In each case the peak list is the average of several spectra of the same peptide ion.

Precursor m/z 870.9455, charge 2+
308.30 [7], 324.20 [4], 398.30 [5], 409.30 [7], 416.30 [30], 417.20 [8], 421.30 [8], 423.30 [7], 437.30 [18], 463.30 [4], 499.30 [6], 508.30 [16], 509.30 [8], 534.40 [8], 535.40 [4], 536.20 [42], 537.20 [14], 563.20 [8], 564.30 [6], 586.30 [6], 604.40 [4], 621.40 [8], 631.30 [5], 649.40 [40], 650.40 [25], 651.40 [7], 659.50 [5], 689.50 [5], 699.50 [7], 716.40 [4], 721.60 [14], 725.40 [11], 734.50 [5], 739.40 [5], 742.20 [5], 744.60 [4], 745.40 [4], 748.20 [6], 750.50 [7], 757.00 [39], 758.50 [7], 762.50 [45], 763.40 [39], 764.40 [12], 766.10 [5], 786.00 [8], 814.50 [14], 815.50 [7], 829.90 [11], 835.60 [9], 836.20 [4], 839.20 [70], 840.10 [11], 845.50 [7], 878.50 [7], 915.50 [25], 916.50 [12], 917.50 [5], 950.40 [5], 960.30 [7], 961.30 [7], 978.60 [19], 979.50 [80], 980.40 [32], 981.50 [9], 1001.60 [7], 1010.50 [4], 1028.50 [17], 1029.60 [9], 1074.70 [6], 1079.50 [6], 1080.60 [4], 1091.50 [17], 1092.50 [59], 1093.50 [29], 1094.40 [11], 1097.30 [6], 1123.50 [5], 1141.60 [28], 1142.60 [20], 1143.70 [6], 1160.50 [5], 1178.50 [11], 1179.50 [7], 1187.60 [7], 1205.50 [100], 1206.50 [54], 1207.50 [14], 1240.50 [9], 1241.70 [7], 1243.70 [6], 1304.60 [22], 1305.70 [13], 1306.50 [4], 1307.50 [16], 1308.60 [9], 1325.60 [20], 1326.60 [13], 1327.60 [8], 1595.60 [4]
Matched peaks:
416.30	y(4)
563.20	y(5) +M[+15.9949]
878.50	y(8) +DLS
979.50	y(9) +T
1092.50	y(10) +I
1205.50	y(11) +L
1304.60	y(12) +V
721.60	y(13) 2+ +H
757.00	y(14) 2+ +A
814.50	y(15) 2+ +D
437.30	b(4)
536.20	b(5) +V
649.40	b(6) +L
762.50	b(7) +I
978.60	b(9) +TD
1091.50	b(10) +L
1178.50	b(11) +S
1325.60	b(12) +M[+15.9949]
398.30	y(4)-H2O
1187.60	y(11)-H2O
631.30	b(6)-H2O
744.60	b(7)-H2O
845.50	b(8)-H2O
409.30	a(4)
508.30	a(5)
621.40	a(6)
734.50	a(7)
417.20	y(4) 13C
537.20	b(5) 13C
980.40	y(9) 13C
1093.50	y(10) 13C
1179.50	b(11) 13C
1206.50	y(11) 13C
1305.70	y(12) 13C
1326.60	b(12) 13C
Suggested sequence: LDAHVLITDLSM[+15.9949]PGDK, 0.99
Chemical formula: C75H125N19O26S
Monoisotopic mass: 1739.8764 Da
Intensity explained: 57%
Bonds covered: 12 of 15
From protein: Transcriptional regulatory protein RcsB (rcsB, P0DMC7)

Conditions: Taxonomy: Escherichia coli. How were the ions fragmented? By CID. Fragment m/z values are accurate only to about 0.5.